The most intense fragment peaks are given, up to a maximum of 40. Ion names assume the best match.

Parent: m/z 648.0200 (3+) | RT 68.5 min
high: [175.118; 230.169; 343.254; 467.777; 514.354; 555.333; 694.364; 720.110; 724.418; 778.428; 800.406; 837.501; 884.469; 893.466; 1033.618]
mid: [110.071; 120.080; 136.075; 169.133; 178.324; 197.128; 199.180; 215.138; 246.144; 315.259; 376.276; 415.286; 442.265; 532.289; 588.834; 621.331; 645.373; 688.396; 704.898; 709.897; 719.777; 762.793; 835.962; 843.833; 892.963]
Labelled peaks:
mz,ion
175.118,y1 +R
694.364,y9++
800.406,y11++ +PD
343.254,b1 +(tmt)-L
555.333,b3 +PD
704.898,b8++
778.428,b9++ +F
884.469,b11++ +PN(deam)
315.259,a1
120.080,Imm-F
136.075,Imm-Y
230.169,intact tag
Putative peptide: (tmt)-LPDGYEFK(tmt)FPN(deam)R, tentative

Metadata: Source organism: Homo sapiens. The sample: material: cultured cells. enzyme=trypsin. MS2 spectra: HCD, acquired on Orbitrap Fusion Lumos.